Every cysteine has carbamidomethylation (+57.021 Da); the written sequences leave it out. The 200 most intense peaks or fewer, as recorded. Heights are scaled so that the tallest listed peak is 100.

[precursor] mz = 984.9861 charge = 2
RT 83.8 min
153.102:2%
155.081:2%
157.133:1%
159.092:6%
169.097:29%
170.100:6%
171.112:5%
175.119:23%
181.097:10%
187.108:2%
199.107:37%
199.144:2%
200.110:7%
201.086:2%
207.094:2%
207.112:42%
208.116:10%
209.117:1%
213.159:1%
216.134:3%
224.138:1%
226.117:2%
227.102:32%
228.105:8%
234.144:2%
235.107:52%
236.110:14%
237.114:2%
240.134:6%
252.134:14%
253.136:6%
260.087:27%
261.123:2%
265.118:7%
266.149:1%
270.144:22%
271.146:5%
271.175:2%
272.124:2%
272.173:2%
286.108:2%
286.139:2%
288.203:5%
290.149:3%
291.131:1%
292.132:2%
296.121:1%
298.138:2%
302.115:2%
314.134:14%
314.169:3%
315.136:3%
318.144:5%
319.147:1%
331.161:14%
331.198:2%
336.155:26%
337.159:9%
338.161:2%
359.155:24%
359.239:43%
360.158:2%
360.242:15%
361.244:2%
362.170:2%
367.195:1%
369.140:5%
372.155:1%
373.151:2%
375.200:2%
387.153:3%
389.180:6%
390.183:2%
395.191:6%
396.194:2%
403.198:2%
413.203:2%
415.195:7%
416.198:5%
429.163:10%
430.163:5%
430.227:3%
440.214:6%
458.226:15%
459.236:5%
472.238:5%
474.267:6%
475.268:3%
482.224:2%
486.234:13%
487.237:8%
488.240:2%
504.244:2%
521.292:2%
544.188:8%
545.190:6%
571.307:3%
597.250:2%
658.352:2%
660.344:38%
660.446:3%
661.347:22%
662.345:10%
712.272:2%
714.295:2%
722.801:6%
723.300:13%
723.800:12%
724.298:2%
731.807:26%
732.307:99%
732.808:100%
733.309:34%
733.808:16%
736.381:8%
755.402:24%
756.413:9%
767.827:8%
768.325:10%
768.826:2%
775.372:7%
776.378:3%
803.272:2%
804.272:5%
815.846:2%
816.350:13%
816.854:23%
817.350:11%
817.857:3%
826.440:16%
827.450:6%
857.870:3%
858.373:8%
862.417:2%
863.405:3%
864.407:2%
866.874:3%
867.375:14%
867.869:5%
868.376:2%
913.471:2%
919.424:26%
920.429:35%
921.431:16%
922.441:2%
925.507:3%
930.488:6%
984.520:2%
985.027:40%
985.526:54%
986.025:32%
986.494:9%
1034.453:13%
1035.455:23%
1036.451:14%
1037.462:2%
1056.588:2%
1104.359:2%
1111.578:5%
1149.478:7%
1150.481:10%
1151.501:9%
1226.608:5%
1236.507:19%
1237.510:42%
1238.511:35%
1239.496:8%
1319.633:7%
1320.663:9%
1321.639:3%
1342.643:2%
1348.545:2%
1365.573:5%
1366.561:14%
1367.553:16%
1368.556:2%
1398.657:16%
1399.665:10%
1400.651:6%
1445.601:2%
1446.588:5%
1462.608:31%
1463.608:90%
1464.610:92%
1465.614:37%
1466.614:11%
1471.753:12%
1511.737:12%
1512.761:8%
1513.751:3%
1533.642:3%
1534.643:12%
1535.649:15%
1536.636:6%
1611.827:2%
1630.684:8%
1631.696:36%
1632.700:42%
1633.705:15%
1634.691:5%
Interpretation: SGDVVLGDDWVAPHSTVSK, 0.90
Modifications: none | Intensity explained: 9% | Bond coverage: 12 of 18 | Protein match: histidine kinase (chvG, Q5LVJ0) | Species: Ruegeria pomeroyi | Precursor neutral mass: 1967.958 Da | Stretches of unproven order: S1-D3, G7-D8, S15-V17, S18-K19
Explained peaks:
W immonium: 159.092
y2-H2O: 216.134
y2: 234.144
b3: 260.087
a4: 331.161
b4: 359.155
b4 iso1: 360.158
a5: 430.227
b5-H2O: 440.214
b5: 458.226
y5: 521.292
b6: 571.307
y6: 658.352
y7: 755.402
y8: 826.440
y8 iso1: 827.450
b9: 858.373
y9: 925.507
y10: 1111.578
y11: 1226.608
y13: 1398.657
y13 iso1: 1399.665
y14: 1511.737
Probable second peptide in the scan: AYTPAPESDDGSDWDAIR (2+, m/z 983.43): y1 175.119, b2 235.107, y2 288.203, b3 336.155, y3 359.239, y4 474.267, b5 504.244, y5 660.344, y6 775.372, y8 919.424, y9 1034.453, y10 1149.478, y11 1236.507, y13 1462.608, y14 1533.642, y15 1630.684

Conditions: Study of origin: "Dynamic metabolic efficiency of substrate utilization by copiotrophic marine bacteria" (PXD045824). The study's record names Alteromonas macleodii and Ruegeria pomeroyi DSS-3. Sample details: strain: DSS-3; material: cells; medium: acetate. Digested with trypsin. Instrument of acquisition: Orbitrap Fusion.